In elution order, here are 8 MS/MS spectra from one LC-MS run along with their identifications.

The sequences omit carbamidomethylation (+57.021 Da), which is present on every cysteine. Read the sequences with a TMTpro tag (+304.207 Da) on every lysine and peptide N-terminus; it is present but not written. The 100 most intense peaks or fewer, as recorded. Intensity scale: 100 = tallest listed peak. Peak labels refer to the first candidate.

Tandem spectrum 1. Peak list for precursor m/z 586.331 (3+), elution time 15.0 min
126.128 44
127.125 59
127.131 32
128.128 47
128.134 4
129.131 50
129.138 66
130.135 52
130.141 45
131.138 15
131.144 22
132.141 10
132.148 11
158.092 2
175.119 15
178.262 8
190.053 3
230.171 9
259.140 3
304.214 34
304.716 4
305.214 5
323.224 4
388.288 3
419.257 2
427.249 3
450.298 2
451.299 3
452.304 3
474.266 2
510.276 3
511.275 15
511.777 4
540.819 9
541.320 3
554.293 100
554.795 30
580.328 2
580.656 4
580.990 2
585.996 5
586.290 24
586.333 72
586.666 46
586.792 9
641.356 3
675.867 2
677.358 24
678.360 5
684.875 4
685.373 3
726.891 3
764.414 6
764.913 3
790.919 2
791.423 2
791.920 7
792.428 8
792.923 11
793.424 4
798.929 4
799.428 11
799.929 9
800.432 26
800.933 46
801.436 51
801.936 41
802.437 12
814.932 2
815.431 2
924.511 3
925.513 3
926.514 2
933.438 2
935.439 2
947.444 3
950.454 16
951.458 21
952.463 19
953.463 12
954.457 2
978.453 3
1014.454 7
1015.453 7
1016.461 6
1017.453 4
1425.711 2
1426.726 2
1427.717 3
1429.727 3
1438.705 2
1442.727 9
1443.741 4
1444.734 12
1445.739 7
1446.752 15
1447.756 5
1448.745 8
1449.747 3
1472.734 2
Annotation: y1 +R (175.119), y6 (677.358), b1 +N (419.257), b4++ +NKD (540.819), b6++ +SN (641.356), b7++ +S (684.875), y1-NH3 (158.092), y2-NH3 (259.140), b7-H2O++ (675.867), p-H2O+++ (580.328), p-NH3+++ (580.656), p+++ (586.333), whole tag (305.214), reporter ion (126.128), reporter ion (127.125), reporter ion (127.131), reporter ion (128.128), reporter ion (128.134), reporter ion (129.131), reporter ion (129.138), reporter ion (130.135), reporter ion (130.141), reporter ion (131.138), reporter ion (131.144), reporter ion (132.141), reporter ion (132.148), b4++ isotope (541.320), p-NH3+++ isotope (580.990), p+++ isotope (586.666), y6 isotope (678.360), b7++ isotope (685.373)
Candidates, best first:
1. NNKDSNSLTR | strong, 90%

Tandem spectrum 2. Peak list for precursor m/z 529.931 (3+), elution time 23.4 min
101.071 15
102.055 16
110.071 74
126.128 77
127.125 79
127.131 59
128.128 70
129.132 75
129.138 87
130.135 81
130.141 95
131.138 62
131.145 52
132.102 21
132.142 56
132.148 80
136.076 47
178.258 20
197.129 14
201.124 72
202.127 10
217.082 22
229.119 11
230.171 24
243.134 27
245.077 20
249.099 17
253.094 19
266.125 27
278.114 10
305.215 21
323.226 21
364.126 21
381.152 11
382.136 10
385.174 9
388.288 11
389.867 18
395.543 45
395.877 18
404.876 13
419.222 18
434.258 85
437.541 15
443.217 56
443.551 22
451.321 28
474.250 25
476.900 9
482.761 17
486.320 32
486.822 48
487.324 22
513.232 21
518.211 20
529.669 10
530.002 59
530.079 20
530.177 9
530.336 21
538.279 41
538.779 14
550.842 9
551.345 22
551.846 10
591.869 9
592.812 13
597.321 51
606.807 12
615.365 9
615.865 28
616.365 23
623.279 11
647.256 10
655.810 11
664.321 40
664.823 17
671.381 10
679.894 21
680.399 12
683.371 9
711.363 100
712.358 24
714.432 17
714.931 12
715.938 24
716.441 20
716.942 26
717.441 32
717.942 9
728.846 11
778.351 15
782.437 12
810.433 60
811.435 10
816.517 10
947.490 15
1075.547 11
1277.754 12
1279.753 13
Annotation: y4 (513.232), y6 +HQ (778.351), b1 +E (434.258), b2 +Y (597.321), b3 +N (711.363), b4 +V (810.433), b5 +H (947.490), b5++ (474.250), b6 +Q (1075.547), b6++ (538.279), b7++ +H (606.807), b8++ +D (664.321), b9++ +E (728.846), y2-H2O (243.134), y5-H2O (623.279), b8-NH3++ (655.810), a3 (683.371), a4 (782.437), internal-HDE-H2O (364.126), internal-QHD (381.152), internal-HDE (382.136), internal-HQHD (518.211), imm. Q (101.071), imm. E (102.055), imm. H (110.071), imm. Y (136.076), whole tag (305.215), reporter ion (126.128), reporter ion (127.125), reporter ion (127.131), reporter ion (128.128), reporter ion (129.132), reporter ion (129.138), reporter ion (130.135), reporter ion (130.141), reporter ion (131.138), reporter ion (131.145), reporter ion (132.142), reporter ion (132.148), b6++ isotope (538.779), b8++ isotope (664.823), b4 isotope (811.435)
Candidates, best first:
1. EYNVHQHDEL | very strong, 99%

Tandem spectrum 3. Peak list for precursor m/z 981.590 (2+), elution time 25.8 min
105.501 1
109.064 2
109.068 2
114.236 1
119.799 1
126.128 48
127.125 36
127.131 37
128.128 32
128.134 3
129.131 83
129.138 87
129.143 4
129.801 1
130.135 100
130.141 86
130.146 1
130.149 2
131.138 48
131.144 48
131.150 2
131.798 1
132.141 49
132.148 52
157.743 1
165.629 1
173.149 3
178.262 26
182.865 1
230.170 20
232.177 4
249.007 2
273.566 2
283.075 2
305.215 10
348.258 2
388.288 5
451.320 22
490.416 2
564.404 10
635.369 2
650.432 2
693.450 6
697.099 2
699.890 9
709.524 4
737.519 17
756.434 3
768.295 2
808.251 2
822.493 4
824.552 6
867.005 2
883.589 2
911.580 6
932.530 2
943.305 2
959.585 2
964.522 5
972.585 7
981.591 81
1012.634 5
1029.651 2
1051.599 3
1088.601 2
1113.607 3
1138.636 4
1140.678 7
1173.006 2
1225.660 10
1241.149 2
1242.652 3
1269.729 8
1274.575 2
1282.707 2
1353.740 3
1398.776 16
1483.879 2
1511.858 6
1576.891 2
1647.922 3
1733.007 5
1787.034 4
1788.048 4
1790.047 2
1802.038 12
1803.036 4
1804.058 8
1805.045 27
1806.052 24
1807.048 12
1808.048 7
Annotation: y1 +K (451.320), y2 +I (564.404), y3 +E (693.450), y4 +E (822.493), y6 +TQ (1051.599), y7 +S (1138.636), y8 +S (1225.660), b1 +K (737.519), b2 +S (824.552), b3 +S (911.580), b4 +T (1012.634), b5 +Q (1140.678), b6 +E (1269.729), b6++ (635.369), b7 +E (1398.776), b7++ (699.890), b8 +I (1511.858), b8++ (756.434), y5-H2O (932.530), a1 (709.524), a3 (883.589), p-H2O++ (972.585), p++ (981.591), whole tag (305.215), reporter ion (126.128), reporter ion (127.125), reporter ion (127.131), reporter ion (128.128), reporter ion (128.134), reporter ion (129.131), reporter ion (129.138), reporter ion (129.143), reporter ion (130.135), reporter ion (130.141), reporter ion (130.146), reporter ion (131.138), reporter ion (131.144), reporter ion (131.150), reporter ion (132.141), reporter ion (132.148)
Candidates, best first:
1. KSSTQEEIK | very strong, 99%

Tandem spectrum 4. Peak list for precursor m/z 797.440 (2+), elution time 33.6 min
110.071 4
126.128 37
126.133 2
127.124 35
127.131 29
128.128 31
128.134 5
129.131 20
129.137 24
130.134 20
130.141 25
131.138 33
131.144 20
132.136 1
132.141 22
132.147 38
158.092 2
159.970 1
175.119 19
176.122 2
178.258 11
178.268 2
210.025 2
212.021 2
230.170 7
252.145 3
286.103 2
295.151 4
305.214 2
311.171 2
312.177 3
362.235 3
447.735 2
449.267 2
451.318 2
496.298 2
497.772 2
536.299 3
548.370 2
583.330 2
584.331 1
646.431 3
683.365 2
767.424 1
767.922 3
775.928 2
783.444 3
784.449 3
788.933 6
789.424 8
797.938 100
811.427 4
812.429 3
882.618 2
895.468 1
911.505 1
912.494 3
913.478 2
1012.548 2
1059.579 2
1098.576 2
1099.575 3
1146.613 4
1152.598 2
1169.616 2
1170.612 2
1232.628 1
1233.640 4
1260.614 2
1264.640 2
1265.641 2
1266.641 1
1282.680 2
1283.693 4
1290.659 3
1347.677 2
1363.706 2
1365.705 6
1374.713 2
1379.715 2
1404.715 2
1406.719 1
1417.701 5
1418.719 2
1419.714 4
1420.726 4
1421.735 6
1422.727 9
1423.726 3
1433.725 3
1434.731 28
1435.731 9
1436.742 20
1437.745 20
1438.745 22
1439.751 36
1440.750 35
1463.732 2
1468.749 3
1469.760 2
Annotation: y1 +R (175.119), y2 +H (312.177), y4 +AL (496.298), y5 +S (583.330), y7 +TV (783.444), y8 +Q (911.505), y11 +SSF (1232.628), b1 +G (362.235), b2 +S (449.267), b3 +S (536.299), b4 +F (683.365), b5 +Q (811.427), b8 +TVS (1098.576), b9 +A (1169.616), b10 +L (1282.680), y1-NH3 (158.092), y2-NH3 (295.151), b9-NH3 (1152.598), imm. H (110.071), whole tag (305.214), reporter ion (126.128), reporter ion (126.133), reporter ion (127.124), reporter ion (127.131), reporter ion (128.128), reporter ion (128.134), reporter ion (129.131), reporter ion (129.137), reporter ion (130.134), reporter ion (130.141), reporter ion (131.138), reporter ion (131.144), reporter ion (132.136), reporter ion (132.141), reporter ion (132.147), y1 isotope (176.122), y7 isotope (784.449), b5 isotope (812.429), b8 isotope (1099.575)
Candidates, best first:
1. GSSFQTVSALHR | very strong, 99%

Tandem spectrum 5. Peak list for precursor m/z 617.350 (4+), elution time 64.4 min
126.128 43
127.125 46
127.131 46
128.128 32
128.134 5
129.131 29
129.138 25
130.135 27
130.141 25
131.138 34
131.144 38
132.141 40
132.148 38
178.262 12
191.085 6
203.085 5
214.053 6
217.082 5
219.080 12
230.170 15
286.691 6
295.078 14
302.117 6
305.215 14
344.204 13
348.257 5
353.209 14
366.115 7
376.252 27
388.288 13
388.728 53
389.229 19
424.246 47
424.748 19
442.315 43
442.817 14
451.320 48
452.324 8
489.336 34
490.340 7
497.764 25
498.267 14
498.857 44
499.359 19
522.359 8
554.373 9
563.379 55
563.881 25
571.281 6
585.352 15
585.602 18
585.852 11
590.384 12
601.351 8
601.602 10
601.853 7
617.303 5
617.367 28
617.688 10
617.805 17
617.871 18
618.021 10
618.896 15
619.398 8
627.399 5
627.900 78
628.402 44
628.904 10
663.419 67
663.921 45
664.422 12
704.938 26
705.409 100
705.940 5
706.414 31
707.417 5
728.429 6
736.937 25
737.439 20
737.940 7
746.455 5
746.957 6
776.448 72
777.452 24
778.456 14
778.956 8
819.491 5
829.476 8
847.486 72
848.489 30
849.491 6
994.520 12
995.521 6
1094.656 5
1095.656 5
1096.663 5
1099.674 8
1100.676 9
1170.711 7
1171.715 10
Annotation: y1 +K (451.320), y2++ +K (442.315), y3++ +L (498.857), y4++ +E (563.379), y5++ +E (627.900), y6++ +A (663.419), y7++ +M(ox) (736.937), b1 +A (376.252), b2 +I (489.336), b3 +T (590.384), b4 +D (705.409), b5 +A (776.448), b6 +A (847.486), b7 +M(ox) (994.520), y4-H2O++ (554.373), y7-CH4SO++ (704.938), y7-NH3++ (728.429), b6-H2O (829.476), a1 (348.257), a6 (819.491), p-CH4SO++++ (601.351), internal-AM(ox)-CO (191.085), internal-TD (217.082), internal-AM(ox) (219.080), internal-M(ox)M(ox) (295.078), internal-AM(ox)M(ox) (366.115), whole tag (305.215), reporter ion (126.128), reporter ion (127.125), reporter ion (127.131), reporter ion (128.128), reporter ion (128.134), reporter ion (129.131), reporter ion (129.138), reporter ion (130.135), reporter ion (130.141), reporter ion (131.138), reporter ion (131.144), reporter ion (132.141), reporter ion (132.148), y2++ isotope (442.817), y1 isotope (452.324), b2 isotope (490.340), y3++ isotope (499.359), y4++ isotope (563.881), p-CH4SO++++ isotope (601.602), p-CH4SO++++ 2nd isotope (601.853), y5++ isotope (628.402), y5++ 2nd isotope (628.904), y6++ isotope (663.921), y6++ 2nd isotope (664.422), b4 isotope (706.414), b4 2nd isotope (707.417), y7++ isotope (737.439), y7++ 2nd isotope (737.940), b5 isotope (777.452), b5 2nd isotope (778.456), b6 isotope (848.489), b6 2nd isotope (849.491), b7 isotope (995.521)
Candidates, best first:
1. AITDAAM(ox)M(ox)AEELKK | very strong, 99%

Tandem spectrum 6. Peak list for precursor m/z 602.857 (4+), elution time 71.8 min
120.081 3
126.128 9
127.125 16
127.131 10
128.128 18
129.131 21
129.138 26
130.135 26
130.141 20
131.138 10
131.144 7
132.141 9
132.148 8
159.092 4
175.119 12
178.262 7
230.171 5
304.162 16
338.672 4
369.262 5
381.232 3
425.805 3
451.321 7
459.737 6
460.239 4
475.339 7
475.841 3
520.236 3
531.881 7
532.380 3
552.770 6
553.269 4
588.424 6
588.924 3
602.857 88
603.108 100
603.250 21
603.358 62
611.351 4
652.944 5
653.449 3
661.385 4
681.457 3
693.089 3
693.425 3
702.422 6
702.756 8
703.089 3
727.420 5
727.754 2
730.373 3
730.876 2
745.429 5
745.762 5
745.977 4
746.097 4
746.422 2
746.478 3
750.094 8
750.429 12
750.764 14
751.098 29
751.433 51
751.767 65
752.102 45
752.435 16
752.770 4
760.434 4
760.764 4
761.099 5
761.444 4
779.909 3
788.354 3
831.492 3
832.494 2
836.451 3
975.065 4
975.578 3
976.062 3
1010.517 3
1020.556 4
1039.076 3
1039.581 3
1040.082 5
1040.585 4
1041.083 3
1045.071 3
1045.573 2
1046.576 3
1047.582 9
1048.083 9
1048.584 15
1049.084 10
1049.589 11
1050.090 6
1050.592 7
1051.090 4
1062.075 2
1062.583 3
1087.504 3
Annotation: y1 +R (175.119), y2 +E (304.162), y4 +SE (520.236), y5++ +R (338.672), y7++ +LE (459.737), y9++ +GE (552.770), y12++ +ILE (730.373), y13++ +V (779.909), y14++ +L (836.451), b1++ +K (369.262), b2++ +L (425.805), b3++ +V (475.339), b4++ +I (531.881), b5++ +L (588.424), b6++ +E (652.944), b7++ +G (681.457), b8++ +E (745.977), b13+++ (702.422), b14+++ +E (745.429), y6-NH3 (788.354), y9-NH3 (1087.504), p++++ (602.857), reporter ion (126.128), reporter ion (127.125), reporter ion (127.131), reporter ion (128.128), reporter ion (129.131), reporter ion (129.138), reporter ion (130.135), reporter ion (130.141), reporter ion (131.138), reporter ion (131.144), reporter ion (132.141), reporter ion (132.148), y7++ isotope (460.239), b3++ isotope (475.841), b4++ isotope (532.380), y9++ isotope (553.269), b5++ isotope (588.924), p++++ isotope (603.108), p++++ 2nd isotope (603.358), b6++ isotope (653.449), b13+++ isotope (702.756), b13+++ 2nd isotope (703.089), y12++ isotope (730.876), b14+++ isotope (745.762), b14+++ 2nd isotope (746.097), b8++ isotope (746.478)
Candidates, best first:
1. KLVILEGELERSEER | very strong, 99%

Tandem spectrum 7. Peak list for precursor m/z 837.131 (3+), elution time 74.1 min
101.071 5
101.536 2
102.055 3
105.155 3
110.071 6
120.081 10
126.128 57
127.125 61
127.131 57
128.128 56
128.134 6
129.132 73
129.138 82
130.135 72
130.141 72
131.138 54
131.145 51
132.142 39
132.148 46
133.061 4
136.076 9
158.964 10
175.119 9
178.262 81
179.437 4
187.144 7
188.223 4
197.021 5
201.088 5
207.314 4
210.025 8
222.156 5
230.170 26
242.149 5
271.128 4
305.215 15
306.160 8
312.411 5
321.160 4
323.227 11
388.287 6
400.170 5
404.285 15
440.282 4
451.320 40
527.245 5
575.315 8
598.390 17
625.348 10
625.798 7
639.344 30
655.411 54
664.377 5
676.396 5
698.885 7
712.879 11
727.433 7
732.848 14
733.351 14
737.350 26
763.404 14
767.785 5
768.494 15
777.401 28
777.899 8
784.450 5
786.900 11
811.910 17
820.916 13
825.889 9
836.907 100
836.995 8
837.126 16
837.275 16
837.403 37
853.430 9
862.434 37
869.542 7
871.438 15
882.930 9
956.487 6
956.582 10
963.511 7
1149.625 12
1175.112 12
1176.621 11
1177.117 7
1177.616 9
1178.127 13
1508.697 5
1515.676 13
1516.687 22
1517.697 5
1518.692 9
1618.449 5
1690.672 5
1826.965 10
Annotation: y1 +K (451.320), y2 +F (598.390), y3 +G (655.411), y4 +I (768.494), y5 +T (869.542), y6 +S (956.582), b7 (1149.625), b7++ (575.315), b8++ +Q (639.344), b9++ +F (712.879), b10++ +E (777.401), b11++ +S (820.916), b12++ +T (871.438), b14++ +IG (956.487), y12-NH3++ (882.930), b11-H2O++ (811.910), b12-H2O++ (862.434), p+++ (837.126), imm. Q (101.071), imm. E (102.055), imm. F (120.081), imm. Y (136.076), whole tag (305.215), reporter ion (126.128), reporter ion (127.125), reporter ion (127.131), reporter ion (128.128), reporter ion (128.134), reporter ion (129.132), reporter ion (129.138), reporter ion (130.135), reporter ion (130.141), reporter ion (131.138), reporter ion (131.145), reporter ion (132.142), reporter ion (132.148), b10++ isotope (777.899)
Candidates, best first:
1. IRPGEYEQFESTIGFK | strong, 90%

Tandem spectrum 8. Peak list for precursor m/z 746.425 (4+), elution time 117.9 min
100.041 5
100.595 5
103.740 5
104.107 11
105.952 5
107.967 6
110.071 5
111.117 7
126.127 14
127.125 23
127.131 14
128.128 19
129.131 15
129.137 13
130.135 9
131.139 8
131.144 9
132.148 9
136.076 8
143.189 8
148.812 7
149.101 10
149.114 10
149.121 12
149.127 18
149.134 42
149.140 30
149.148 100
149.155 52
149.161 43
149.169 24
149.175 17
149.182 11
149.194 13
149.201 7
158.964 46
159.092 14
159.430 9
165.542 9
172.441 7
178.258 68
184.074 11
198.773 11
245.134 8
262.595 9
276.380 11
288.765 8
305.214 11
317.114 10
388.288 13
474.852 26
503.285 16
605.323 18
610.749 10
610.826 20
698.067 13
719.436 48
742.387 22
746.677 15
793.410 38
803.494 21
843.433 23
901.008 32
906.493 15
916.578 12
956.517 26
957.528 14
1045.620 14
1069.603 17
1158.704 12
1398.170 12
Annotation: y5 (605.323), y6 +H (742.387), y7 +T (843.433), y8 +L (956.517), y9 +L (1069.603), b4 (793.410), b5 +I (906.493), b7++ +VK (719.436), b10++ +YEA (901.008), imm. H (110.071), imm. Y (136.076), whole tag (305.214), reporter ion (126.127), reporter ion (127.125), reporter ion (127.131), reporter ion (128.128), reporter ion (129.131), reporter ion (129.137), reporter ion (130.135), reporter ion (131.139), reporter ion (131.144), reporter ion (132.148), y8 isotope (957.528)
Candidates, best first:
1. MVEEIVKYEALLLTHETSIR | strong, 90%

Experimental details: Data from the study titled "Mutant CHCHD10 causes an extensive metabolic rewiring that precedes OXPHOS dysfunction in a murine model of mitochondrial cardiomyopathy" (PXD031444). Origin (species): Mus musculus. The sample: material: heart. Digested with trypsin. Instrument and fragmentation method: Orbitrap Fusion Lumos, HCD.